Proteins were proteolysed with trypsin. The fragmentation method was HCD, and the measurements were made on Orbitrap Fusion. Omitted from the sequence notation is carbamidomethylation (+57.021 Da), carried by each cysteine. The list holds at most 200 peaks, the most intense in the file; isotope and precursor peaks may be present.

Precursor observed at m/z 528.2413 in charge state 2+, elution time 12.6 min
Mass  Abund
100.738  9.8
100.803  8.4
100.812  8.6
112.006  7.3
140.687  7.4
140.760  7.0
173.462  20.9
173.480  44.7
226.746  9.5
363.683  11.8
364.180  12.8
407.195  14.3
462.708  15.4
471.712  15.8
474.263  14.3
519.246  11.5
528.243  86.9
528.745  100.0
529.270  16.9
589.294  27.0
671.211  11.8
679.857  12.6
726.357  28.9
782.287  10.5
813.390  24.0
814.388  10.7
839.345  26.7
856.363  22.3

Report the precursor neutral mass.
1054.468 Da = 2 × (m/z − 1.00728).

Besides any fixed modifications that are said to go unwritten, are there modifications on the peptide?
Yes, it carries acetylation on the N-terminus.

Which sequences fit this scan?
[Acetyl]-AESHDEAVR
Chance of being right: 99%

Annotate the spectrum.
mz,ion
363.68,y6^2
407.20,y7^2
462.71,y8-H2O^2
471.71,y8^2
474.26,y4
519.25,precursor-H2O^2
528.24,precursor^2
528.75,precursor^2 M+1
589.29,y5
726.36,y6
782.29,b7
813.39,y7
814.39,y7 M+1

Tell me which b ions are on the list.
b7.

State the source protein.
40S ribosomal protein S15 (rps15a, B6K6C7), residues 2 to 10.

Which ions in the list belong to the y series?
y4, y5, y6, y7 and y8.